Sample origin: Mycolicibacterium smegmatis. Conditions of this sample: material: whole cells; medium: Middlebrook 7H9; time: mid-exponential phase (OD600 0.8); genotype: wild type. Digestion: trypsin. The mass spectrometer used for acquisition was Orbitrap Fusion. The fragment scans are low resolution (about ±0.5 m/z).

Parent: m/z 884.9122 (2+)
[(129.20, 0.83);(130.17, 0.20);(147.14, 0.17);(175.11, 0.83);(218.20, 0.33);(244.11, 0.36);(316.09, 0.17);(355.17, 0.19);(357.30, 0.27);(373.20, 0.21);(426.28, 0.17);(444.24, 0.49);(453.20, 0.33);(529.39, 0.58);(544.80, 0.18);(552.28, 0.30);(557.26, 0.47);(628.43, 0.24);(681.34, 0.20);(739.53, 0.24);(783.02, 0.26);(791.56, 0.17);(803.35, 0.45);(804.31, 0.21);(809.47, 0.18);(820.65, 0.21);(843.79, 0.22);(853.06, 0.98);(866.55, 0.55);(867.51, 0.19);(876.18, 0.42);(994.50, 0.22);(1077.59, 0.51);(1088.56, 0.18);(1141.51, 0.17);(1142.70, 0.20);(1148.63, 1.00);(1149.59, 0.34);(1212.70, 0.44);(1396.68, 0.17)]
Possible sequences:
- KDEAIAM(ox)QGQEVYDR - 99%
Calculated mass: 1767.8098 Da
Error: +0.0 ppm
Explained intensity: 47%
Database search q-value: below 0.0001
Measured neutral mass: 1767.810 Da
Ion assignments:
- y1, 175.11
- y7, 866.55
- b4, 444.24
- b5, 557.26
- y10, 1212.70
- prec-H2O++, 876.18
- b2, 244.11
- y3, 453.20
- y4, 552.28
- b6, 628.43
- y8, 994.50
- b3, 373.20
- y5, 681.34
- y7 M+1, 867.51
- b3-H2O, 355.17
- y6, 809.47
- b10++, 544.80
- b10, 1088.56
- y12, 1396.68
- y9, 1141.51
- b4-H2O, 426.28